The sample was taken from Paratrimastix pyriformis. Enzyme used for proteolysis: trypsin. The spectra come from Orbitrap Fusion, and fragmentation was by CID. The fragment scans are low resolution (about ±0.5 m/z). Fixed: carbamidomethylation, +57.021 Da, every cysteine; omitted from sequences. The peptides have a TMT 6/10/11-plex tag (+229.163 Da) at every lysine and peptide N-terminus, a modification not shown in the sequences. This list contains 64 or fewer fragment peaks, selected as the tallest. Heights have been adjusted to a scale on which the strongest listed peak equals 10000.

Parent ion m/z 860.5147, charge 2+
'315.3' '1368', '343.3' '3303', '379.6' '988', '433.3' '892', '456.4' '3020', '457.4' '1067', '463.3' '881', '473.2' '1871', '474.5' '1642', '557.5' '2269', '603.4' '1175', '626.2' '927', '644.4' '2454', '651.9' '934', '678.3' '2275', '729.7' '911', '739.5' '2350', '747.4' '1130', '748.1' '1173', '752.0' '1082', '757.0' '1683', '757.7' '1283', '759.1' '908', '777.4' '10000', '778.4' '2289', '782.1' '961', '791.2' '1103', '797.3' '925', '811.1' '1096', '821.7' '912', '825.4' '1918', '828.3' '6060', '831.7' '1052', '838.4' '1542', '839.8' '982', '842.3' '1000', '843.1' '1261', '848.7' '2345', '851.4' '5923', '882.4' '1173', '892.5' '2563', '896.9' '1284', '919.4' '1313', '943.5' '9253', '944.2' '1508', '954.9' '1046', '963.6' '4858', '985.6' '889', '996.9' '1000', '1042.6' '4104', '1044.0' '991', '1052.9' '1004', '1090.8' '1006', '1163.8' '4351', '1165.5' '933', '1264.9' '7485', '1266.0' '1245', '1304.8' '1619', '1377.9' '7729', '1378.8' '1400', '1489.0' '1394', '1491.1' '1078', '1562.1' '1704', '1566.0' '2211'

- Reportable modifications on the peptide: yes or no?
  No, none.

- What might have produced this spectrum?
  1. ILTSLADVYVAIGR | confident, 99%

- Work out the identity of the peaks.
  315.3 a1 | 343.3 b1 | 456.4 b2 | 457.4 b2+i | 557.5 b3 | 644.4 b4 | 678.3 y6 | 739.5 b5-H2O | 757.7 b5 | 777.4 y7 | 778.4 y7+i | 828.3 b6 | 851.4 parent-H2O^2 | 892.5 y8 | 943.5 b7 | 963.6 y9 | 1042.6 b8 | 1163.8 y11 | 1264.9 y12 | 1266.0 y12+i | 1304.8 b10 | 1377.9 y13 | 1378.8 y13+i | 1489.0 b12

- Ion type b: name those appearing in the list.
  b1, b2, b3, b4, b5, b6, b7, b8, b10 and b12.